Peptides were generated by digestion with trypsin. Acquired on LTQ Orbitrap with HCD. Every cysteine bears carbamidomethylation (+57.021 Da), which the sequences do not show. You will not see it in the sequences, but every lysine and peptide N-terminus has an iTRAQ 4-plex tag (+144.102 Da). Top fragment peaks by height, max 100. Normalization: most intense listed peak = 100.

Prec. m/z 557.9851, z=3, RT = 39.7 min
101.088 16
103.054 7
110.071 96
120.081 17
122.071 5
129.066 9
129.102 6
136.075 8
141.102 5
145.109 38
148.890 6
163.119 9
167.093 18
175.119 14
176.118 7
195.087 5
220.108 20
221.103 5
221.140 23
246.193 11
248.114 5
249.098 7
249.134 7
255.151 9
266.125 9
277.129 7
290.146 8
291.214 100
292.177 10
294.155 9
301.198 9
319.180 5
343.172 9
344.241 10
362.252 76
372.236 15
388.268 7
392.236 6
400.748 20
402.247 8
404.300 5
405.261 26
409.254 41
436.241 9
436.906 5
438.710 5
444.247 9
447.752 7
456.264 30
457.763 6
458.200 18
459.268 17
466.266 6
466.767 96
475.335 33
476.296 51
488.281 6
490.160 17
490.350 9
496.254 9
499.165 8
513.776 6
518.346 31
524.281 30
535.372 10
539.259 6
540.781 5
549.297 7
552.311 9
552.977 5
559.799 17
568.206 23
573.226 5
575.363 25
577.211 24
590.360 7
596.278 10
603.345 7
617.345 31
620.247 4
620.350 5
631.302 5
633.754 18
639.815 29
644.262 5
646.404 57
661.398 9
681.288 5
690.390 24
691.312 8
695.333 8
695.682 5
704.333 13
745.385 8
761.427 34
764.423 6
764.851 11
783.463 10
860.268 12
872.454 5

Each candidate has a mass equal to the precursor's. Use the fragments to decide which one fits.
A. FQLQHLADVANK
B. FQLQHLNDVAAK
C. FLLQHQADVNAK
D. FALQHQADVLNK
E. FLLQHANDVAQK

C
Matched ions (b and y): 9 for A, 5 for B, 15 for C, 7 for D and 8 for E.

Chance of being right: 99%
Interpreted peaks:
291.214  y1
110.071  imm. H
362.252  y2
646.404  b4
476.296  y3
145.109  whole tag
761.427  y6
518.346  b3
456.264  b6(2+)
405.261  b2
575.363  y4
690.390  y5
459.268  y3-17
120.081  imm. F
783.463  b5
344.241  y2-18
292.177  b1
552.311  precursor-17(3+)
266.125  int. QH
436.241  y7-18(2+)
490.350  a3
447.752  b6-17(2+)
549.297  b8(2+)
392.236  b5(2+)
513.776  y8(2+)
872.454  y7-17
540.781  b8-17(2+)